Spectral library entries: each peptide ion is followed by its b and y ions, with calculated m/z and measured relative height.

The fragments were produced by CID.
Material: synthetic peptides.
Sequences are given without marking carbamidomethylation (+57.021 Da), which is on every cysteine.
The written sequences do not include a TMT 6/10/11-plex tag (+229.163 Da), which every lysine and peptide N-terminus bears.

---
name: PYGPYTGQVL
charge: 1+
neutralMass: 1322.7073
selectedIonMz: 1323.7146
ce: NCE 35
m_z: [490.286,547.308,644.361,777.414,807.424,834.436,908.472,965.493,1093.552,1192.620]
relInt: [12,15,2,4,23,5,27,17,88,100]
annotation: ["b2","b3","b4","y7","b5","y8","b6","b7","b8","b9"]

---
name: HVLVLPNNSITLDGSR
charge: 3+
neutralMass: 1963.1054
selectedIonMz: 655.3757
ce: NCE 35
m_z: [290.194,319.172,339.729,367.229,396.271,434.199,444.797,466.298,481.749,501.819,547.283,558.840,579.382,587.297,602.356,643.839,648.331,678.450,693.373,709.422,749.915,761.415,765.964,791.534,823.477,848.447,851.988,895.504,962.490,1076.533,1173.586]
relInt: [3,5,16,1,13,11,1,5,1,3,7,11,17,100,28,16,14,26,1,8,2,13,5,66,2,6,2,2,4,1,14]
annotation: ["b3++","y3","b4++","b1","b5++","y4","b6++","b2","y9++","b7++","y5","b8++","b3","y11++","b9++","y12++","y6","b4","y13++","b11++","y14++","y7","b12++","b5","b13++","y8","b14++","b15++","y9","y10","y11"]

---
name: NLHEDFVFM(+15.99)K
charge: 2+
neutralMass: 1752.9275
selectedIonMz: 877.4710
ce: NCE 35
m_z: [344.213,376.276,419.716,457.297,458.762,523.311,542.785,594.356,616.319,649.326,670.380,689.837,705.868,723.399,769.448,838.426,916.516,985.494,1031.543,1084.562,1160.586,1231.631,1297.645,1378.666,1410.729]
relInt: [19,21,1,21,3,5,1,21,1,4,21,4,14,22,9,100,57,15,20,39,21,14,28,10,8]
annotation: ["b1","y1","b5++","b2","y5++","y2","b7++","b3","b8++","y8++","y3","b9++","y9++","b4","y4","b5","y5","b6","y6","b7","y7","b8","y8","b9","y9"]

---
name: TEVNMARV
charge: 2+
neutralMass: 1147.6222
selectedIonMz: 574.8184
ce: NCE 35
m_z: [238.636,274.187,331.218,345.224,460.260,476.265,516.279,559.329,590.308,673.372,689.376,804.412,818.419,875.449]
relInt: [1,3,13,5,56,10,100,25,20,74,53,52,27,52]
annotation: ["y4++","y2","b1","y3","b2","y4","b7++","b3","y5","b4","y6","b5","y7","b6"]

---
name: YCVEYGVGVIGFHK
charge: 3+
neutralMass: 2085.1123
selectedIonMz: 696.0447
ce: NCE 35
m_z: [257.171,330.705,359.216,376.276,393.234,415.758,465.292,493.803,513.335,543.337,553.264,571.848,652.333,653.379,660.403,717.424,767.435,781.375,830.509,847.450,855.929,929.577,944.439,986.598,1001.460,1100.528,1157.550,1256.618,1369.702,1426.724,1573.792]
relInt: [22,8,30,47,2,21,6,19,61,3,4,4,8,18,30,100,2,27,54,6,26,6,14,14,35,20,32,23,11,5,4]
annotation: ["y2++","y3++","y4++","y1","b1","y5++","y6++","y7++","y2","y8++","b2","y9++","b3","y10++","y3","y4","y12++","b4","y5","y13++","b13++","y6","b5","y7","b6","b7","b8","b9","b10","b11","b12"]

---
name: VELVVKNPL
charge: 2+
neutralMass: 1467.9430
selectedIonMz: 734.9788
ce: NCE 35
m_z: [229.155,329.239,458.281,563.884,571.365,620.905,669.431,670.434,700.456,769.502,799.524,898.592,1011.676,1126.760,1140.719,1240.803]
relInt: [1,10,16,24,15,100,11,20,13,11,15,12,12,3,12,4]
annotation: ["y2","b1","b2","b6++","b3","b7++","b8++","b4","y4","b5","y5","y6","y7","b6","y8","b7"]